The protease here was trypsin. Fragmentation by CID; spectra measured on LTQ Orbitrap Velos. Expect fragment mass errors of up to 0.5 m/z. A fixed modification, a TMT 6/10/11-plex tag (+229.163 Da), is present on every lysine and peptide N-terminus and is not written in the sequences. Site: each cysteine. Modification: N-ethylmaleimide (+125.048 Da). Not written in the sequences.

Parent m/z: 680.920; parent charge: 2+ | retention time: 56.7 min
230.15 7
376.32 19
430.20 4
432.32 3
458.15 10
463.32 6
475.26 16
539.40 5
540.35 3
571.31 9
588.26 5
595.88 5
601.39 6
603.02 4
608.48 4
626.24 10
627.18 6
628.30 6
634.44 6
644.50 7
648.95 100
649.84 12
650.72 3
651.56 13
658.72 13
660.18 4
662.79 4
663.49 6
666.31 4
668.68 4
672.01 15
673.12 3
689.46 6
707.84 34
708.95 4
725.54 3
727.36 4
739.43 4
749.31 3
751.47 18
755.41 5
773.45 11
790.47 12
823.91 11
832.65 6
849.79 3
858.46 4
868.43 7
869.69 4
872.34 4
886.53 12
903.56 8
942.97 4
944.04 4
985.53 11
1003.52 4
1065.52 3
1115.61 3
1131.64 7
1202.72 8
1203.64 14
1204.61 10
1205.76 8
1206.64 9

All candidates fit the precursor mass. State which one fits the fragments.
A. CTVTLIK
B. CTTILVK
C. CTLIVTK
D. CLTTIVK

Candidate D.

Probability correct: 99%
Peak annotations:
m/z 376.32: y1
m/z 430.20: a1
m/z 458.15: b1
m/z 475.26: y2
m/z 571.31: b2
m/z 588.26: y3
m/z 672.01: prec-H2O^2
m/z 689.46: y4
m/z 755.41: b4-H2O
m/z 773.45: b4 or y5-NH3
m/z 790.47: y5
m/z 858.46: a5
m/z 868.43: b5-H2O
m/z 886.53: b5 or y6-NH3
m/z 903.56: y6
m/z 985.53: b6